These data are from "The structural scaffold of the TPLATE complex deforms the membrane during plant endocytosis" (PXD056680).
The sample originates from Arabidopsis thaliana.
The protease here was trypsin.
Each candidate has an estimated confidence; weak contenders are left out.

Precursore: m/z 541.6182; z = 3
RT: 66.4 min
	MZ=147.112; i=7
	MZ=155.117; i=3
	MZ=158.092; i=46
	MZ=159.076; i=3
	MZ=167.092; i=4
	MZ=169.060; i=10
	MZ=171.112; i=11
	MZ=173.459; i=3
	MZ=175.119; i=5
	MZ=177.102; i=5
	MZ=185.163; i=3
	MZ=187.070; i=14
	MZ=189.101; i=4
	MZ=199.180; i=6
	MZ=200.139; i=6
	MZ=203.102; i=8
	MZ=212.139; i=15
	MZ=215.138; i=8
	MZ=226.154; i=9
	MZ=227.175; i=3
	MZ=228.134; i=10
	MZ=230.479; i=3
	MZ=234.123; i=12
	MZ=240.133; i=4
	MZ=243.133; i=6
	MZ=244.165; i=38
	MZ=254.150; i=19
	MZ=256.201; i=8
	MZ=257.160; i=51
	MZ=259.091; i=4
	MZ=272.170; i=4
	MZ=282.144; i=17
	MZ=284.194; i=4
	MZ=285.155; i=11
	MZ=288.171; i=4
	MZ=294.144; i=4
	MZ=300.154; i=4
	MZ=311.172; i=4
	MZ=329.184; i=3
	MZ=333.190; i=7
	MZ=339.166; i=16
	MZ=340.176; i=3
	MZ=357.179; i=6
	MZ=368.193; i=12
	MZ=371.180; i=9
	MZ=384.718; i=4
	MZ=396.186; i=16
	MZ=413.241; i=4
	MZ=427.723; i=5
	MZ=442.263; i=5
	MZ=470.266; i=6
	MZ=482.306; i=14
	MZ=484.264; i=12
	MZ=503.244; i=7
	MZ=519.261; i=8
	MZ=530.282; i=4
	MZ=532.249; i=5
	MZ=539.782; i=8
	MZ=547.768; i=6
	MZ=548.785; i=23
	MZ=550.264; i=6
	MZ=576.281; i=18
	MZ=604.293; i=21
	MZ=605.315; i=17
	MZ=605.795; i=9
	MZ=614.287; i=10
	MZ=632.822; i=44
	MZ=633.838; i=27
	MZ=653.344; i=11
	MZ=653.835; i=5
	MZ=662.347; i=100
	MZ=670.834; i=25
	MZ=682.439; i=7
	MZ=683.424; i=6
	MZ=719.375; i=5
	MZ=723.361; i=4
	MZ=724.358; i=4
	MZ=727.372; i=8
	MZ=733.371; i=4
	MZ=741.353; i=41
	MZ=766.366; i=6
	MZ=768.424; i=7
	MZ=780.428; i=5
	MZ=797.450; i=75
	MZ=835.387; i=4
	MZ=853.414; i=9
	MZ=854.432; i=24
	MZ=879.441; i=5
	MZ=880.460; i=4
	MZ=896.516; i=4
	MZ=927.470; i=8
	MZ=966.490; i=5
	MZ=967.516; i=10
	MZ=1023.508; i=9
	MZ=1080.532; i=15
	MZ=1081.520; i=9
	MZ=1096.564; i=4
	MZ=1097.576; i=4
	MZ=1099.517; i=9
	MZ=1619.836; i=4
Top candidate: EGLGGLELLHTSD(cam)PK (confidence 70%) / something else (confidence 30%)
Neutral mass: 1621.833 Da
Marked peaks:
- 147.11: y1 +K
- 244.17: y2 +P
- 503.24: y4 +SD(cam)
- 604.29: y5 +T
- 741.35: y6 +H
- 371.18: y6(2+)
- 854.43: y7 +L
- 427.72: y7(2+)
- 967.52: y8 +L
- 484.26: y8(2+)
- 1096.56: y9 +E
- 548.79: y9(2+)
- 633.84: y11(2+) +GL
- 662.35: y12(2+) +G
- 187.07: b2 +EG
- 300.15: b3 +L
- 357.18: b4 +G
- 226.15: y2-18
- 539.78: y9-18(2+)
- 653.34: y12-18(2+)
- 653.84: y12-17(2+)
- 169.06: b2-18
- 282.14: b3-18
- 339.17: b4-18
- 396.19: b5-18
- 159.08: a2
- 329.18: a4
- 228.13: GLG internal
- 285.16: GLGG internal
- 413.24: GLEL internal
- 1097.58: y9 isotope